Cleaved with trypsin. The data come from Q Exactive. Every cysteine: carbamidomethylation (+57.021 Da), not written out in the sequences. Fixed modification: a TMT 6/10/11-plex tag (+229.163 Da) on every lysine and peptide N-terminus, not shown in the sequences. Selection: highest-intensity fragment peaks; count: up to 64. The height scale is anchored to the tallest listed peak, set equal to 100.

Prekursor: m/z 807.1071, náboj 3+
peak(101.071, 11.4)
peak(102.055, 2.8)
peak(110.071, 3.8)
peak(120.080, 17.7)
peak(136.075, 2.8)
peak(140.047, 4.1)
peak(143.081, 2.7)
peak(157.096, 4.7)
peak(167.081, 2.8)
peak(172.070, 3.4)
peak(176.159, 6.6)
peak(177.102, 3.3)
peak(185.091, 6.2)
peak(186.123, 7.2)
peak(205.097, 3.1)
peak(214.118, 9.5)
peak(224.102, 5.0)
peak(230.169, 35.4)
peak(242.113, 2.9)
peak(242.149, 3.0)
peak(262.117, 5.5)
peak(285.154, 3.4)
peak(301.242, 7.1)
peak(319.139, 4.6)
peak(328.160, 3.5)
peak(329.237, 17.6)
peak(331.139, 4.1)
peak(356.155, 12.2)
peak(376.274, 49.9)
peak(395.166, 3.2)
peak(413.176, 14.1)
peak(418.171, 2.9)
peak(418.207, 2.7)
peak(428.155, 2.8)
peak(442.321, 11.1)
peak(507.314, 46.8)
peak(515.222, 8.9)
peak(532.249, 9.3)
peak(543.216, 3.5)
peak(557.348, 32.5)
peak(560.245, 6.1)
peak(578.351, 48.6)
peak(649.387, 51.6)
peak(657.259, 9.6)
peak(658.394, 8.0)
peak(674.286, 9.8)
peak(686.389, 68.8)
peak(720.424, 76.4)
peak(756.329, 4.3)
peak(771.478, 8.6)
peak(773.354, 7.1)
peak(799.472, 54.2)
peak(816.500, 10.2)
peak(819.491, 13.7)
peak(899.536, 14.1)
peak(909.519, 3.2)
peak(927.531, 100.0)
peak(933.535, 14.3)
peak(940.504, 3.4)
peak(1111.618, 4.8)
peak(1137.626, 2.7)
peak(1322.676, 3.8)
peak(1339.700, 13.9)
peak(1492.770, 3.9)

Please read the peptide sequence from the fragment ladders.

Converting the precursor at m/z 807.1071 (3+) to neutral mass gives 2418.299 Da.

y series, read from the C-terminus, beginning at water plus a proton (19.018):
y1 376.274: +357.256 = K(+229.16)
y2 507.314: +131.040 = M
y3 578.351: +71.037 = A
y4 649.387: +71.036 = A
y5 720.424: +71.037 = A
y6 819.491: +99.067 = V
y7 933.535: +114.044 = N
y9 1137.626: +204.091 = perhaps F + G (order unknown)
y? 1492.770: +355.144 = a gap, not read here
What is left from the last y ion to MH+: 926.54 = a gap, not read here

b series read N-terminus first; origin at a proton (1.007):
b1 329.237: +328.230 = V with the terminal +229.16
b2 442.321: +113.084 = L/I
b3 557.348: +115.027 = D
b4 686.389: +129.041 = E
b5 799.472: +113.083 = L/I
b6 927.531: +128.059 = Q
b8 1111.618: +184.087 = perhaps P + S (order unknown)
b? 1339.700: +228.082 = perhaps M + P, or N + N (order unknown)

From b 1111.618, y 1137.626 and the neutral mass: 171.07 = perhaps G + N (order unknown)
From b 1339.700, y 1137.626 and the neutral mass: 57.01 = G
From b 1339.700, y 933.535 and the neutral mass: 147.08 = F

Combined: VLDELQ(184.087 Da)(171.07 Da)GFNVAAAMK. These steps give only the mass of each gap. Mass does not tell L from I, so L stands for either.

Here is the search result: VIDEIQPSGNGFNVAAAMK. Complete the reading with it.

The gap of 184.087 is PS, calculated 184.085.
The gap of 171.07 is GN, calculated 171.064.
Whole peptide: calculated 2418.298 Da, measured 2418.299.

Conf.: firm
Ion assignments: imm. Q (101.071), imm. E (102.055), imm. F (120.080), internal-AA (143.081), internal-PS-CO (157.096), internal-PS-H2O (167.081), internal-GN (172.070), internal-GF-CO (177.102), internal-PS (185.091), internal-NV-CO (186.123), internal-GF (205.097), internal-NV (214.118), internal-PSG-H2O (224.102), tag ion (230.169), internal-PSG (242.113), internal-IQ (242.149), internal-FN (262.117), internal-NVA (285.154), a1+ (301.242), internal-NGF (319.139), b1+ (329.237), internal-PSGN (356.155), y1+ (376.274), internal-PSGNG (413.176), internal-GFNV (418.207), b2+ (442.321), y2+ (507.314), b3+ (557.348), internal-PSGNGF (560.245), y3+ (578.351), y4+ (649.387), a4+ (658.394), b4+ (686.389), y5+ (720.424), a5+ (771.478), b5+ (799.472), y6+ (819.491), a6+ (899.536), b6-H2O+ (909.519), b6+ (927.531), y7+ (933.535), b8+ (1111.618), y9+ (1137.626), b11-NH3+ (1322.676), b11+ (1339.700), y13+ (1492.770)